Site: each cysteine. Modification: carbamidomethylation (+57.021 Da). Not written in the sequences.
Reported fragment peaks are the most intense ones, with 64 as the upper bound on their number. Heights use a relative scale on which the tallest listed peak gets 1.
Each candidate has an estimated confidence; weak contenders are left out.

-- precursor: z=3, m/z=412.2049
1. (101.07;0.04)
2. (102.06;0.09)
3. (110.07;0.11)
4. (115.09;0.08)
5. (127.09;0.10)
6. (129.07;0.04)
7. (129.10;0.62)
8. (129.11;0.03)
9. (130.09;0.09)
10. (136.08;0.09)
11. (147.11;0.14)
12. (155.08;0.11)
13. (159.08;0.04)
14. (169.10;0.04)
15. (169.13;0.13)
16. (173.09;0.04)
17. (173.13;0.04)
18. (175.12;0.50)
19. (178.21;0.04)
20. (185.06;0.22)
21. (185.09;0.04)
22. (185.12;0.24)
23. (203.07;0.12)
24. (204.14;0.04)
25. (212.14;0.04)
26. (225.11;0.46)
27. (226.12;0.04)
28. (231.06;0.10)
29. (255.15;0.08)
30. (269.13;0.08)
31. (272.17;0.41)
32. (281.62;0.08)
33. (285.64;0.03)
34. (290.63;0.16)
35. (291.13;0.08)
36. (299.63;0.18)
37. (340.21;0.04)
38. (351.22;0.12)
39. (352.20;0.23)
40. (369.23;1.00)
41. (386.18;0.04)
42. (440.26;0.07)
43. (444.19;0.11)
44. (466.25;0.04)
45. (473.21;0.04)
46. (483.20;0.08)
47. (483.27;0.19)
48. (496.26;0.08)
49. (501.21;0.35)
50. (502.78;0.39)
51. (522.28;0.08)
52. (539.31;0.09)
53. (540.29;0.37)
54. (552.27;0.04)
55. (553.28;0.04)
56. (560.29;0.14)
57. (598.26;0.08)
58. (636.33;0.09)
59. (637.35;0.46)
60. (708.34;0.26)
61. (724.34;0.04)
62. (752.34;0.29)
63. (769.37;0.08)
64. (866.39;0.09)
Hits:
* DDGRGPPGNPPR: very high, 99%
Precursor mass error: +6.3 ppm; Matched intensity: 65%; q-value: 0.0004; Observed mass: 1233.593 Da; Termini: one end was not made by the enzyme; Order not fixed by the main ion series: G3-R4
Fragment assignments:
int GP-CO 127.09
immonium R 129.11
int GP 155.08
y1 175.12
y3^2 185.12
a2 203.07
b2 231.06
y2-NH3 255.15
int PGN 269.13
y2 272.17
b6-H2O^2 290.63
b6-H2O^2 iso1 291.13
b6^2 299.63
y3-H2O 351.22
y3-NH3 352.20
y3 369.23
int DGRG 386.18
b4 444.19
y4-NH3 466.25
b10-H2O^2 473.21
b5-H2O 483.20
y4 483.27
b5 501.21
y10^2 502.78
y5 540.29
y11^2 560.29
b6 598.26
y6 637.35
a8 724.34
b8 752.34
b9 866.39

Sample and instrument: Mass spectrometer: Orbitrap Fusion ETD. Fragmentation method: HCD. The sample consists of synthetic peptides.